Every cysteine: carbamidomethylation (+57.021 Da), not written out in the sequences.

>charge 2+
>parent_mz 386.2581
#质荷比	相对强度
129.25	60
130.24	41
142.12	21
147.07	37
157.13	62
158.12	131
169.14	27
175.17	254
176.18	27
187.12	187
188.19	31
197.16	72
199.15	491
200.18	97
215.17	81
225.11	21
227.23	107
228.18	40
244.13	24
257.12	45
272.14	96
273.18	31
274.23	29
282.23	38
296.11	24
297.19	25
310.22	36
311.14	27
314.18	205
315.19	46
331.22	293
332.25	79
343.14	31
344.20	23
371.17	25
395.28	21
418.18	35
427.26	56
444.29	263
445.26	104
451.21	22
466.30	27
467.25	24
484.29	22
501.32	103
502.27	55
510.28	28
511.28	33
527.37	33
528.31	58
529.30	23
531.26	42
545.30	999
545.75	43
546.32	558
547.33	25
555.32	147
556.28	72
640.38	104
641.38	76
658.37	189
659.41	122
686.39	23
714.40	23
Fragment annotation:
ion	m/z
y5	545.30
a2	199.15
y3	331.22
y4	444.29
y1	175.17
y3-NH3	314.18
y6	658.37
y1-NH3	158.12
b2	227.23
y6-H2O	640.38
y4 isotope	445.26
y1-H2O	157.13
y5-NH3	528.31
y4-NH3	427.26
y2-NH3	257.12
b3-H2O	310.22
y5-H2O	527.37
y2	274.23
y5-NH3 isotope	529.30
Leading candidate: LLTIGVR (confidence 99%)
PTMs: none; Formula: C35H66N10O9; Calculated mass: 770.5014 Da; Mass error: +0.3 ppm; Backbone bonds with an ion: 6 of 6; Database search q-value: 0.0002; Protein's organism: Trichodesmium erythraeum; Order taken from the database: none

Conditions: The material is from Trichodesmium erythraeum IMS101. Recorded for this sample: strain: IMS101. Protease used: trypsin. The instrument used was Orbitrap Fusion. Fragment m/z values are accurate only to about 0.5.